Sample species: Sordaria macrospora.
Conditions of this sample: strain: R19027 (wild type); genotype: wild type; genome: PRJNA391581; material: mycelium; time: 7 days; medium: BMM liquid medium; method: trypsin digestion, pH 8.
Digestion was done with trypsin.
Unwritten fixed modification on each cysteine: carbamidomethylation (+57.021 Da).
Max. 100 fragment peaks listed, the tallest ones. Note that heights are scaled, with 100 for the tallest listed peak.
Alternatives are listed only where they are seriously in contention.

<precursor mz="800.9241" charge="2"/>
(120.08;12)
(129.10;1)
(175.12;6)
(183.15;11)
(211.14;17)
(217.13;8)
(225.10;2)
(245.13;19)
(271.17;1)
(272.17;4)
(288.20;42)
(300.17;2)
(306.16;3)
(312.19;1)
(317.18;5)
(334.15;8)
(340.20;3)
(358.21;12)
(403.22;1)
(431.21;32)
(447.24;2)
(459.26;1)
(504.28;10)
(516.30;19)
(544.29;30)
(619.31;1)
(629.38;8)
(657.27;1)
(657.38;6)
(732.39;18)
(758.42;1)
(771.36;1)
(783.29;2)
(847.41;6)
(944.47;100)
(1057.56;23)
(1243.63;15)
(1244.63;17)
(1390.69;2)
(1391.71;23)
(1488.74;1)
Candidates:
1) LPFWLPDLDTDIR - 99%
Mods: none | Chemical formula: C76H113N17O21 | Monoisotopic mass: 1599.8297 Da | Matched intensity: 92% | Cleavages seen: 10 of 12 | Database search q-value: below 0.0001 | Organism: Sordaria macrospora | Measured neutral mass: 1599.834 Da
Ion assignments: y1 = 175.12; y2 = 288.20; y4 = 504.28; y5 = 619.31; y6 = 732.39; y7 = 847.41; y8 = 944.47; y9 = 1057.56; y10 = 1243.63; y11 = 1390.69; b2 = 211.14; b3 = 358.21; b4 = 544.29; b5 = 657.38; y2-NH3 = 271.17; b3-H2O = 340.20; a2 = 183.15; a4 = 516.30; a5 = 629.38; int. PF-CO = 217.13; int. PF = 245.13; int. WL-CO = 272.17; int. WL = 300.17; int. FW-CO = 306.16; int. FW = 334.15; int. PFW = 431.21; int. FWL = 447.24; int. PDLDTD = 657.27; immonium F = 120.08; y10 iso1 = 1244.63